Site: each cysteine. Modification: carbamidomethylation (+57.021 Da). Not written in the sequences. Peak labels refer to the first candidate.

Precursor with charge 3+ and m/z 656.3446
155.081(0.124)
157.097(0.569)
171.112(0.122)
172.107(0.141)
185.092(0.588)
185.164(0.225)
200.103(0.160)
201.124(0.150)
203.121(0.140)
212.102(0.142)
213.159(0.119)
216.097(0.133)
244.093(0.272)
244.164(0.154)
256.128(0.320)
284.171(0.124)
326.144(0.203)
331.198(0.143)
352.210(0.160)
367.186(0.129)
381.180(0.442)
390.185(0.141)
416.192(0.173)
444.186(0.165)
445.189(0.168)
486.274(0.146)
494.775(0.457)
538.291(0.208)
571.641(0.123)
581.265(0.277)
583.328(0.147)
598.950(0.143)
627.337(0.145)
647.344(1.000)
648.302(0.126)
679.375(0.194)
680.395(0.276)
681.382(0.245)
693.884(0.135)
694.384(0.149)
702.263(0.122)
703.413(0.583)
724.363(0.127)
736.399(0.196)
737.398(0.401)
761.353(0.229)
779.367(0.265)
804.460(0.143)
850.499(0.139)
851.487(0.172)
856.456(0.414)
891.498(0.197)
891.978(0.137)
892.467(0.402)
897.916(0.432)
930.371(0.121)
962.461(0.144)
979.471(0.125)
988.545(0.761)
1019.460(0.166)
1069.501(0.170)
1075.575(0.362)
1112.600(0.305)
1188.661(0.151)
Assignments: a2 157.097 | b2 185.092 | int(LS) 201.124 | int(PN) 212.102 | y2 244.164 | b3 256.128 | int(PNN) 326.144 | y3 331.198 | y6++ 352.210 | y9++ 494.775 | y10++ 538.291 | b6 581.265 | y18+++ 627.337 | y13++ 693.884 | y13++ iso1 694.384 | y6 703.413 | b8-H2O 761.353 | b8 779.367 | y7 804.460 | y16++ 856.456 | y8 891.498 | y17++ 891.978 | b10-NH3 962.461 | y9 988.545 | y10 1075.575 | y11 1188.661
Call: SPAPNNPTLSPSTPFKSPK
ID confidence: 0.99
Could also be: -
Matched intensity: 47%
Backbone bonds with an ion: 12 of 18
Order not shown by the fragments: P4-N6, P7-T8, P14-K16, P18-K19

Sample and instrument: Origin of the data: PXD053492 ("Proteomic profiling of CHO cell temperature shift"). The sample analysed here came from Cricetulus griseus. Experimental condition: strain: CHO-K1 (monoclonal antibody producing); material: cells; medium: SFM-II; treatment: temperature shift to 31 °C. Proteolysis was carried out with trypsin. Note that the data were acquired on Orbitrap Eclipse with HCD fragmentation.